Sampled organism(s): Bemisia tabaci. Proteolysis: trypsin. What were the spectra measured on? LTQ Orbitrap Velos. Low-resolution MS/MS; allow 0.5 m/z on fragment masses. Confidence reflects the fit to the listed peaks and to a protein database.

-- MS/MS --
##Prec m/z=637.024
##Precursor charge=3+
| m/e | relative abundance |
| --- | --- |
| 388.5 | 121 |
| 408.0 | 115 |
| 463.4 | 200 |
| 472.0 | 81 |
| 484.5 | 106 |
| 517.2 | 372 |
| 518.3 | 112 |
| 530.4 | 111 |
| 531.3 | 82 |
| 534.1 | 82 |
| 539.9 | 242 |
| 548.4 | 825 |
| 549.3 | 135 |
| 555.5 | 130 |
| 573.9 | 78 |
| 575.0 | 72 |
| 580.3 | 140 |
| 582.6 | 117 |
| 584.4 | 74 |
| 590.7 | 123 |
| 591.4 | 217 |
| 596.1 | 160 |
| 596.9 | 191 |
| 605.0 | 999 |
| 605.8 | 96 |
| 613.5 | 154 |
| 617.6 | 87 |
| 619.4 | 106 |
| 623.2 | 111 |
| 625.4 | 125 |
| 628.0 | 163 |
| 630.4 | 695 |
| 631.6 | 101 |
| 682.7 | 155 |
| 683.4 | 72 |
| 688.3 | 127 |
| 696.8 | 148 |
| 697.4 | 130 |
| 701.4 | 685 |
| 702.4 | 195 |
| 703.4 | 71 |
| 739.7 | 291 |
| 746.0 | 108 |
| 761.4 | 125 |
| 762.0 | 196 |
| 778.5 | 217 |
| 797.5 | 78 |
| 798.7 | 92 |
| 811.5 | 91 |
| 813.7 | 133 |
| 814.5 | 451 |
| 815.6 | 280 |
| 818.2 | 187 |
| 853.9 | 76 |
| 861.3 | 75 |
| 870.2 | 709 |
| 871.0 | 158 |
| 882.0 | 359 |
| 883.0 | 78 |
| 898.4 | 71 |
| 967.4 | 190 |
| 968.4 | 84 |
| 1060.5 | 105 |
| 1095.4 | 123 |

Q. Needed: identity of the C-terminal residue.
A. K = lysine.

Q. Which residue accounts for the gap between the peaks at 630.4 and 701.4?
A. Difference 71.0, in line with alanine (A) (residue mass 71.0).

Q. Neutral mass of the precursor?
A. The expression (m/z − 1.00728) × 3 evaluates to 1908.050 Da.

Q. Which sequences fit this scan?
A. VANFIHEGVQLALEIQK - 99%

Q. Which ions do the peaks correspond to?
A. 517.2 y4 | 630.4 y5 +L | 701.4 y6 +A | 814.5 y7 +L | 472.0 y8++ +Q | 739.7 y13++ | 870.2 y15++ +NF | 484.5 b9++ | 548.4 b10++ +Q | 605.0 b11++ +L | 761.4 b14++ +ALE | 818.2 b15++ +I | 882.0 b16++ +Q | 797.5 y7-NH3 | 518.3 y4 iso1 | 702.4 y6 iso1 | 815.6 y7 iso1

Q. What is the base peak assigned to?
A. The ion observed at m/z 605.0 is b11++. It represents the first 11 residues (VANFIHEGVQL), charge 2+.